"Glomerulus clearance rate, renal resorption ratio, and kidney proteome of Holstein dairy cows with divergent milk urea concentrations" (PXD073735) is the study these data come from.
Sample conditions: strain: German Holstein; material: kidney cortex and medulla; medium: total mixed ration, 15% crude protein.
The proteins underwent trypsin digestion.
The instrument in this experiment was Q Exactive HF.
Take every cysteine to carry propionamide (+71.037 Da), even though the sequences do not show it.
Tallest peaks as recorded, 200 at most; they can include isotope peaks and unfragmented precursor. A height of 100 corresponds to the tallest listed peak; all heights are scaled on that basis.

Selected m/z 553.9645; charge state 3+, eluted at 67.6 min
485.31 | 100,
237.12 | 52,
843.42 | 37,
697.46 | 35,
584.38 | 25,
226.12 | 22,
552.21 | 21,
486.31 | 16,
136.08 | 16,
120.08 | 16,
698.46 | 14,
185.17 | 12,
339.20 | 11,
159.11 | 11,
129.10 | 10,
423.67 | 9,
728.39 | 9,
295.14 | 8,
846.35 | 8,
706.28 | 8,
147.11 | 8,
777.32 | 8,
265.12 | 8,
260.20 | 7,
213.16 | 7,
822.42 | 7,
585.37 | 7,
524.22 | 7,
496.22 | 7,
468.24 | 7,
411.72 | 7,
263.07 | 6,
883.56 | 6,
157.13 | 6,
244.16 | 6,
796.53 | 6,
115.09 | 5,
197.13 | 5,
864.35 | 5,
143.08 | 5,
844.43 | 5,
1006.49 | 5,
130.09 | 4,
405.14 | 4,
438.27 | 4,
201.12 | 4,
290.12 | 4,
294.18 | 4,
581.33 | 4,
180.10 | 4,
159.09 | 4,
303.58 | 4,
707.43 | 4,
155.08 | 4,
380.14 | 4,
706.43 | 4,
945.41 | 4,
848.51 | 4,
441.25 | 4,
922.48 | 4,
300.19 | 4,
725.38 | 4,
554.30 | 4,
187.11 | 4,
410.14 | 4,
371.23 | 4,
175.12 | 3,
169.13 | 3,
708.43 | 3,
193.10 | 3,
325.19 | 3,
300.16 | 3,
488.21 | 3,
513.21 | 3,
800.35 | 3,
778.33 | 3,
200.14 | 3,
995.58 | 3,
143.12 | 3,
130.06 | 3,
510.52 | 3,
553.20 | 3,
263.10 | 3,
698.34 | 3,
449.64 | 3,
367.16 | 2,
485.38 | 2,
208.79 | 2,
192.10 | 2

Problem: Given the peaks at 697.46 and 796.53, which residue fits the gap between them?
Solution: It works out to 99.07, which fits valine (V) (residue mass 99.07).

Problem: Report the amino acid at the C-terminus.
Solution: Lysine (K)

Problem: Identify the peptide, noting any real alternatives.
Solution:
- AAM[+15.9949]DFPGASVIVPQLK | 0.99

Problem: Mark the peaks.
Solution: 485.31 y4, 697.46 y6, 584.38 y5, 226.12 b3-CH4SO, 552.21 b5, 486.31 y4 isotope, 120.08 immonium F, 698.46 y6 isotope, 185.17 internal-VI-CO, 339.20 internal-PQL, 159.11 internal-SV-CO, 129.10 y1-H2O, 846.35 b9-H2O, 706.28 b7, 147.11 y1, 777.32 b8, 260.20 y2, 213.16 internal-VI, 585.37 y5 isotope, 524.22 a5, 263.07 internal-M[+15.9949]D, 883.56 y8, 796.53 y7, 115.09 a2, 197.13 internal-VP, 864.35 b9, 143.08 b2, 130.09 y1-NH3, 405.14 b4, 438.27 internal-IVPQ, 290.12 b3, 155.08 internal-PG, 945.41 b10-H2O, 300.19 internal-SVI, 187.11 internal-SV, 410.14 internal-M[+15.9949]DF, 371.23 y3-NH3, 169.13 internal-VP-CO, 488.21 b5-CH4SO
Another precursor seems to contribute: TYDFLSSFK (2+), giving 265.12 b2, 294.18 y2, 380.14 b3, 468.24 y4, 581.33 y5, 728.39 y6, 843.42 y7, 1006.49 y8